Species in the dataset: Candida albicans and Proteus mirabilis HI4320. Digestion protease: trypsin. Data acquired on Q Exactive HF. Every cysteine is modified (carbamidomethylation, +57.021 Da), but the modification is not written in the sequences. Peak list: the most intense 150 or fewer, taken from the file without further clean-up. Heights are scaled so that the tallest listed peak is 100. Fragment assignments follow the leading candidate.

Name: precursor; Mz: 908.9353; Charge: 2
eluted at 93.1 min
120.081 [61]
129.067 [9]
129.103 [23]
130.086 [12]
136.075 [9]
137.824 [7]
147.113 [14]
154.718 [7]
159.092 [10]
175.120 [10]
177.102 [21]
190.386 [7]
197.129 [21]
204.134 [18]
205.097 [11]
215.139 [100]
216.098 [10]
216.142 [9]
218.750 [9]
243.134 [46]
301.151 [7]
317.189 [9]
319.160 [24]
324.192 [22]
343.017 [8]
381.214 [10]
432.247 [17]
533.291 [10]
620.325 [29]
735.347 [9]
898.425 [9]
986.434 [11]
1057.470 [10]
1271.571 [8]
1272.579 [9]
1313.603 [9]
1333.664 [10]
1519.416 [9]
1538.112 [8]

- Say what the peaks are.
  120.081: imm F, 129.103: y1-18, 130.086: y1-17, 136.075: imm Y, 147.113: y1, 177.102: int. GF-28, 204.134: y2, 205.097: int. GF, 215.139: a2, 216.098: int. GGT, 216.142: a2 iso1, 243.134: b2, 301.151: y3-18, 319.160: y3, 324.192: b3-18, 381.214: b4-18, 432.247: y4, 533.291: y5, 620.325: y6, 735.347: y7, 898.425: y8, 1271.571: y13, 1272.579: y13 iso1

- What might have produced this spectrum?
  1. EIVGFGGTASYDSTLN[+0.9840]GK, probability 0.99

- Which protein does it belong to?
  Curli production assembly/transport component CsgG (PMI2888, B4EZJ0, Proteus mirabilis), residues 183 to 200.